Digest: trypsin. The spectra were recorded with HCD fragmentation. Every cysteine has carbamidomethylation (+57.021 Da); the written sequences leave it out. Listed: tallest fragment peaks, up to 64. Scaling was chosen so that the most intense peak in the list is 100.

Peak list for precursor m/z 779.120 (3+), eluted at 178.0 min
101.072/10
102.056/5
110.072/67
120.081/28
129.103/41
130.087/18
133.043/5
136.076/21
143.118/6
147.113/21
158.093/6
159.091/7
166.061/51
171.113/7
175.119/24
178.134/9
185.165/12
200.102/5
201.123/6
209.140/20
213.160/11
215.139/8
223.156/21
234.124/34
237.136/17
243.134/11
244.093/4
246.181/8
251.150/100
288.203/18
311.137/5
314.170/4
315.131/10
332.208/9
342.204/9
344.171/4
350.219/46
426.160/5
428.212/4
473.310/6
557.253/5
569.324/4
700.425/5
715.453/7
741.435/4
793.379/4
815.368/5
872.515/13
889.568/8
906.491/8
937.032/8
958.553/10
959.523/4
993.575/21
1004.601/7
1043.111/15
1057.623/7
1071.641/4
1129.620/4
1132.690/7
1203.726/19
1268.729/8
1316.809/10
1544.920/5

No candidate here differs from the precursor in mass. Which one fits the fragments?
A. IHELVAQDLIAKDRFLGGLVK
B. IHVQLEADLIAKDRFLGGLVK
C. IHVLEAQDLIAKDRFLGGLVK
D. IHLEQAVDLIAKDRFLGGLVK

Candidate C, IHVLEAQDLIAKDRFLGGLVK. Counting the matched b and y ions gives 13 for A, 14 for B, 16 for C and 12 for D.

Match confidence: confident, 99%
Fragment ions:
147.113,y1
246.181,y2
473.310,y5
889.568,y8
1004.601,y9
1132.690,y10
1203.726,y11
1316.809,y12
715.453,y13++
1544.920,y14
872.515,y16++
937.032,y17++
993.575,y18++
1043.111,y19++
251.150,b2
350.219,b3
129.103,y1-H2O
130.087,y1-NH3
332.208,b3-H2O
223.156,a2
143.118,LG-CO internal
171.113,LG internal
185.165,VL-CO internal
200.102,AQ internal
209.140,HV-CO internal
213.160,VL internal
215.139,LE-CO internal
237.136,HV internal
243.134,LE internal
244.093,QD internal
314.170,LEA internal
315.131,AQD internal
342.204,VLE internal
101.072,immonium Q
102.056,immonium E
110.072,immonium H
120.081,immonium F